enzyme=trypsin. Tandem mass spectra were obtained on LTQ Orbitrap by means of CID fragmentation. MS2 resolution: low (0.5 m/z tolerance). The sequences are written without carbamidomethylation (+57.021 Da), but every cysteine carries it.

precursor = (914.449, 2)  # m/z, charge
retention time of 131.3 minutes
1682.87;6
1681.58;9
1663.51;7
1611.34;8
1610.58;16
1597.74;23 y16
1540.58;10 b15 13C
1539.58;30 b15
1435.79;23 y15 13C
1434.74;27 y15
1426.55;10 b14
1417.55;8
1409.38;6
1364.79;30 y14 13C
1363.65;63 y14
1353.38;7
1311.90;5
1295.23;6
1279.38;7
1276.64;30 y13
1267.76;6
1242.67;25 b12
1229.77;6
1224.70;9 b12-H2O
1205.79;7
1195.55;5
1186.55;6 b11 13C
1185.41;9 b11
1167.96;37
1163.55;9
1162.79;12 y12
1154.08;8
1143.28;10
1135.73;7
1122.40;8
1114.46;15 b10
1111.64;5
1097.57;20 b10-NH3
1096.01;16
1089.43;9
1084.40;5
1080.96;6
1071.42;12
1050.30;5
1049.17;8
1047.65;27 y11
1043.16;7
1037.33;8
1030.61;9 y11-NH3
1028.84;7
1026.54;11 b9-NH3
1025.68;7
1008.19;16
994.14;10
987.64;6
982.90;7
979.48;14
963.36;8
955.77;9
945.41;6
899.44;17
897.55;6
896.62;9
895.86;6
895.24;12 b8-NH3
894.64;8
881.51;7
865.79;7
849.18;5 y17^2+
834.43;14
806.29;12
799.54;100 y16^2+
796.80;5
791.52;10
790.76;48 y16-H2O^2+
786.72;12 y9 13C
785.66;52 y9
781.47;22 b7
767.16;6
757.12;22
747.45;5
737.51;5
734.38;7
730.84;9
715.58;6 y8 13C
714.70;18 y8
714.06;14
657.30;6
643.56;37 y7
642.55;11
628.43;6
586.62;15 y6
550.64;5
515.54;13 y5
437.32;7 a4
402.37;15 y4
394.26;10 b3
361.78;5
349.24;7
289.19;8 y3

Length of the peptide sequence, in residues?
The peptide has 18 residues.

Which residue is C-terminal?
Residue: lysine (K).

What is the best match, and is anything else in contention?
MVYASNDMMAAGALLAAK 99%